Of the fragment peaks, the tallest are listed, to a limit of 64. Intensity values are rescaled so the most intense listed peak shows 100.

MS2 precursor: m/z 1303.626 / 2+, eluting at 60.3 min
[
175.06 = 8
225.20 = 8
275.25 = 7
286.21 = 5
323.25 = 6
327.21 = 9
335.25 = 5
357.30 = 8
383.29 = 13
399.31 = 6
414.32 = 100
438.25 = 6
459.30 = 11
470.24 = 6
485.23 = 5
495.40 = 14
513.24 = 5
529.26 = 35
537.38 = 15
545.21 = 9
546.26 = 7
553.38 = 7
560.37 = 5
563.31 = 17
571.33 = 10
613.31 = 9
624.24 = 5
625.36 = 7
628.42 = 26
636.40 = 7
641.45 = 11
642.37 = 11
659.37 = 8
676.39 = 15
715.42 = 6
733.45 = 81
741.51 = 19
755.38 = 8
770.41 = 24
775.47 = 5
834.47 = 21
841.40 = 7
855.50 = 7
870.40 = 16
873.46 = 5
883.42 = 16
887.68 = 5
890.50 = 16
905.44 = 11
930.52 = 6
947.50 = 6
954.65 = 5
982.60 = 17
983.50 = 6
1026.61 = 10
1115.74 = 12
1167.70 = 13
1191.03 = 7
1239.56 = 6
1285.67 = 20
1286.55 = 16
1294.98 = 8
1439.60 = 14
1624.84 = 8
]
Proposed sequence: KPDNWEIVGKPQSQEAYGC(cam)MLR
Confidence: good, 90%
Molecular formula: C113H176N32O35S2; Monoisotopic mass: 2605.2417 Da; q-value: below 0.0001; Observed mass: 2605.237 Da; Order not fixed by the main ion series: D3-W5, G9-K10, P11-E15, A16-Y17, G18-L21
Ion assignments:
[
175.06 = 8 y1
225.20 = 8 ?
275.25 = 7 ?
286.21 = 5 ?
323.25 = 6 b3-H2O
327.21 = 9 ?
335.25 = 5 ?
357.30 = 8 ?
383.29 = 13 ?
399.31 = 6 ?
414.32 = 100 ?
438.25 = 6 b4-NH3
459.30 = 11 ?
470.24 = 6 ?
485.23 = 5 ?
495.40 = 14 ?
513.24 = 5 ?
529.26 = 35 ?
537.38 = 15 ?
545.21 = 9 ?
546.26 = 7 ?
553.38 = 7 ?
560.37 = 5 ?
563.31 = 17 ?
571.33 = 10 ?
613.31 = 9 a5
624.24 = 5 b5-NH3
625.36 = 7 ?
628.42 = 26 ?
636.40 = 7 y5
641.45 = 11 b5
642.37 = 11 ?
659.37 = 8 ?
676.39 = 15 ?
715.42 = 6 ?
733.45 = 81 ?
741.51 = 19 ?
755.38 = 8 ?
770.41 = 24 b6
775.47 = 5 y13-H2O++
834.47 = 21 ?
841.40 = 7 ?
855.50 = 7 a7
870.40 = 16 y7
873.46 = 5 ?
883.42 = 16 b7
887.68 = 5 ?
890.50 = 16 ?
905.44 = 11 ?
930.52 = 6 ?
947.50 = 6 ?
954.65 = 5 a8
982.60 = 17 b8
983.50 = 6 ?
1026.61 = 10 ?
1115.74 = 12 ?
1167.70 = 13 b10
1191.03 = 7 y20++
1239.56 = 6 y21++
1285.67 = 20 ?
1286.55 = 16 ?
1294.98 = 8 p-H2O++
1439.60 = 14 y12
1624.84 = 8 y14
]

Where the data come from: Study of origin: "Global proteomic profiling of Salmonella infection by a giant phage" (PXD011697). Conditions of this sample: organism: Salmonella enterica serovar Typhimurium; material: cells; medium: M9CA medium with glucose. The enzyme used for digestion was trypsin. Analysis was carried out on Orbitrap Fusion Lumos. Low-resolution MS/MS; allow 0.5 m/z on fragment masses.